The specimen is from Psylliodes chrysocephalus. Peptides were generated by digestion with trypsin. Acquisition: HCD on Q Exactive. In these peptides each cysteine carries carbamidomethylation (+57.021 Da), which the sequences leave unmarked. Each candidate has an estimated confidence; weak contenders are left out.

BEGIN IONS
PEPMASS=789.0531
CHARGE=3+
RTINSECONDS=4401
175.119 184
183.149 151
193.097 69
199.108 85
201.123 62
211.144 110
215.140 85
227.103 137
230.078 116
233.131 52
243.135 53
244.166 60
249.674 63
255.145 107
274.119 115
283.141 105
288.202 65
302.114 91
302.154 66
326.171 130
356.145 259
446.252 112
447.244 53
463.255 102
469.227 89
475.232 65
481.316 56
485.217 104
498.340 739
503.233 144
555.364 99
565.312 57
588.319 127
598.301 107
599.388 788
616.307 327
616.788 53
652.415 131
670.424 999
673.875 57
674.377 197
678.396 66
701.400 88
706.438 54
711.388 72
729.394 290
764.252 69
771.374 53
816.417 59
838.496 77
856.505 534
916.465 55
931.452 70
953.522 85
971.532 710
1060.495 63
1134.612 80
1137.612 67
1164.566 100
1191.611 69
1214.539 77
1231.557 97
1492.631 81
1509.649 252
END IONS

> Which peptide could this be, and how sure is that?
GPGAGYIISDENGYDWATPIIR
Estimated probability: 99%

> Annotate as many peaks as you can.
mz,ion
670.424,y6
599.388,y5
498.340,y4
971.532,y8
856.505,y7
616.307,b7
729.394,b8
1509.649,b15
175.119,y1
183.149,internal PI-CO
652.415,y6-H2O
588.319,a7
274.119,internal DW-CO
211.144,internal PI
598.301,b7-H2O
255.145,a4
283.141,b4
485.217,b6-H2O
1231.557,b13
302.114,internal DW
701.400,a8
953.522,y8-H2O
199.108,internal TP
1492.631,b15-NH3
838.496,y7-H2O
1214.539,b13-NH3
711.388,b8-H2O
931.452,b10
1191.611,y10
288.202,y2
249.674,y4²⁺
1060.495,b11
201.123,internal IS
481.316,y4-NH3

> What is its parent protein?
Obscurin (PSYICH_LOCUS8494, A0A9P0GFX6), residues 3798 to 3819.